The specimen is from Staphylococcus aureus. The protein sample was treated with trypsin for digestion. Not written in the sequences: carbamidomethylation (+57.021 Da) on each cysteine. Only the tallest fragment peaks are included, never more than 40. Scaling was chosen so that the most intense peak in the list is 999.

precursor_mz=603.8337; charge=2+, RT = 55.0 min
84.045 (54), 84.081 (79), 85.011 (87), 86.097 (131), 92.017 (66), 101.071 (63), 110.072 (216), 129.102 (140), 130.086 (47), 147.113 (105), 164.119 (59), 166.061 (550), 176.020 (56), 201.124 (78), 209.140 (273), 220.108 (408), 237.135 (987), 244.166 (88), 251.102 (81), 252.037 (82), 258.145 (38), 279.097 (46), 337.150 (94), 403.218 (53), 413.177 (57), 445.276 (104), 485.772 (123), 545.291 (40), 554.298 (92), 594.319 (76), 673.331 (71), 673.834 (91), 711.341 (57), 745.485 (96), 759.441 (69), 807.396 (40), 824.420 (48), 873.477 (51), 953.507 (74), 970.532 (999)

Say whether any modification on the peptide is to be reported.
No.

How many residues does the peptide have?
Residue count: 11.

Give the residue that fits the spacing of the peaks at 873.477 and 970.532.
The spacing of 97.055 matches proline (P), whose residue mass is 97.053.

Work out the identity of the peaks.
m/z 84.045: imm. Q-NH3
m/z 84.081: imm. K-NH3
m/z 86.097: imm. L/I
m/z 101.071: imm. Q
m/z 110.072: imm. H
m/z 129.102: y1-H2O
m/z 130.086: y1-NH3
m/z 147.113: y1
m/z 209.140: a2
m/z 237.135: b2
m/z 413.177: PNSN internal
m/z 445.276: y4
m/z 485.772: y9++
m/z 545.291: y10-H2O++
m/z 554.298: y10++
m/z 759.441: y7
m/z 873.477: y8
m/z 953.507: y9-NH3
m/z 970.532: y9

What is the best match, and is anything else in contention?
VHPNSNIGQIK, very high, 99%

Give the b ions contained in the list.
b2.

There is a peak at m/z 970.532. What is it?
m/z 970.532 is assigned as y9, that is, the last 9 residues (PNSNIGQIK), charge 1+.

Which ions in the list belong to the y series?
y1, y4, y7, y8, y9 and y10.

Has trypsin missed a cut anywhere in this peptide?
Count: 0.